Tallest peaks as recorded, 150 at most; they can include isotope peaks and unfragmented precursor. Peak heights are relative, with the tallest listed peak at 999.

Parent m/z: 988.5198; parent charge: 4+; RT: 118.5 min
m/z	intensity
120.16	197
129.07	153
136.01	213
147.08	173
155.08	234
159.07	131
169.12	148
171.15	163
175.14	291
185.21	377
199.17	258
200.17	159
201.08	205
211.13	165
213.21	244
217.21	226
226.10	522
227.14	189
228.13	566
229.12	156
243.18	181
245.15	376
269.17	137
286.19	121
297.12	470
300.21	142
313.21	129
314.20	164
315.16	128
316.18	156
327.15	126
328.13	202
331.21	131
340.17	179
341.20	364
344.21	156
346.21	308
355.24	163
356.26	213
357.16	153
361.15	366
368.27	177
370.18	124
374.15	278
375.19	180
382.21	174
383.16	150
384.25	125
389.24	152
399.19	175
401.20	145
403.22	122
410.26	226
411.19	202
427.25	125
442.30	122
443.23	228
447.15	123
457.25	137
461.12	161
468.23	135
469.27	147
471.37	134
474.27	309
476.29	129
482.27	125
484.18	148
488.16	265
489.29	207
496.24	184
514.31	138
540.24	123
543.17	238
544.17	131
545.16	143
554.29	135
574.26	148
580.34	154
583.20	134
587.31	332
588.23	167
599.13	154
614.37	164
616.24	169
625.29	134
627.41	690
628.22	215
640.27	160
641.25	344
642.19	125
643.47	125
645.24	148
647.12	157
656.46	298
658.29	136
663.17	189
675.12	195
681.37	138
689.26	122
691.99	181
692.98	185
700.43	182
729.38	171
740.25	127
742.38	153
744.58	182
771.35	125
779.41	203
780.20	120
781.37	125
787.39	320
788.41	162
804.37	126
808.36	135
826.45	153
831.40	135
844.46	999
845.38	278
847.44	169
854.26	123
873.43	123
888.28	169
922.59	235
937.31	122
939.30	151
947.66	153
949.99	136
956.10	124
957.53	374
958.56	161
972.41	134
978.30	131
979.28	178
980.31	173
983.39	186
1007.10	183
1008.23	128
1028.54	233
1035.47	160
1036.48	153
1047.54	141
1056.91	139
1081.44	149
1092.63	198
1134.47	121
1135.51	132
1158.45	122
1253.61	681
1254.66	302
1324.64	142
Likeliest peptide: unassigned
Neutral mass: 3950.050 Da

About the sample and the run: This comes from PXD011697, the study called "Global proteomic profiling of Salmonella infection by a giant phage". The sample analysed here came from Salmonella phage SPN3US. Experimental condition: material: cells; medium: M9CA medium with glucose. The peptides result from digestion with trypsin. MS instrument: Orbitrap Fusion Lumos. Fragments were measured at unit resolution, so match them within 0.5 m/z.